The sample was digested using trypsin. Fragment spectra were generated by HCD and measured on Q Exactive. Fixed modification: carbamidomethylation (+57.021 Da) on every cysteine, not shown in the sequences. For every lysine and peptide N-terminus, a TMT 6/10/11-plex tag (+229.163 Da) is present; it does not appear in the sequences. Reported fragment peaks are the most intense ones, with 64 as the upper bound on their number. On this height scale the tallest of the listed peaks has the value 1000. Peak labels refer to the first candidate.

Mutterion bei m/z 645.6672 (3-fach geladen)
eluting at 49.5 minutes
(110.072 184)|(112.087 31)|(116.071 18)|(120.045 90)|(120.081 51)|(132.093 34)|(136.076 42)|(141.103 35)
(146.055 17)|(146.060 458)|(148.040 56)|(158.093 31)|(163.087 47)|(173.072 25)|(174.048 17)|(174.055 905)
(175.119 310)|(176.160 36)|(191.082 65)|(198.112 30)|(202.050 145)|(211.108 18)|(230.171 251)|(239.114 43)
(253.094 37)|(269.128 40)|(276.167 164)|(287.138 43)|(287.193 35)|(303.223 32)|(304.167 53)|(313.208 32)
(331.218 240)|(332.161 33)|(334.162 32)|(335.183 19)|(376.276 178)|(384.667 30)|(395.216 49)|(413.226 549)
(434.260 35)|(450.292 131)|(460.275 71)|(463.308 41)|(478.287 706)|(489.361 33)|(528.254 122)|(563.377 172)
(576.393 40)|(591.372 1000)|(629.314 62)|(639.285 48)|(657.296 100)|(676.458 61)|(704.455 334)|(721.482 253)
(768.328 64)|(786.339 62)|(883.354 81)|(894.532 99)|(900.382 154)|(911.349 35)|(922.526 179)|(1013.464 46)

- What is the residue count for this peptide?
  13 residues in total.

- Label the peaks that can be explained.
  m/z 175.119: y_1
m/z 276.167: y_2
m/z 413.226: y_3
m/z 528.254: y_4
m/z 657.296: y_5
m/z 786.339: y_6
m/z 900.382: y_7
m/z 1013.464: y_8
m/z 331.218: b_1
m/z 478.287: b_2
m/z 591.372: b_3
m/z 704.455: b_4
m/z 922.526: b_5
m/z 158.093: y_1-NH3
m/z 395.216: y_3-H2O
m/z 198.112: y_3-H2O^2+
m/z 639.285: y_5-H2O
m/z 768.328: y_6-H2O
m/z 384.667: y_6-H2O^2+
m/z 883.354: y_7-NH3
m/z 460.275: b_2-H2O
m/z 303.223: a_1
m/z 450.292: a_2
m/z 563.377: a_3
m/z 676.458: a_4
m/z 894.532: a_5
m/z 239.114: HT internal
m/z 253.094: DH internal
m/z 304.167: IW(diox)-CO internal
m/z 332.161: IW(diox) internal
m/z 110.072: immonium H
m/z 112.087: immonium R-NH3
m/z 120.081: immonium F
m/z 230.171: whole tag

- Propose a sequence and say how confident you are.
  TFLIW(diox)INEEDHTR (confidence 90%)

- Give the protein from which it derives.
  Creatine kinase S-type, mitochondrial (Ckmt2, Q6P8J7), residues 258 to 270.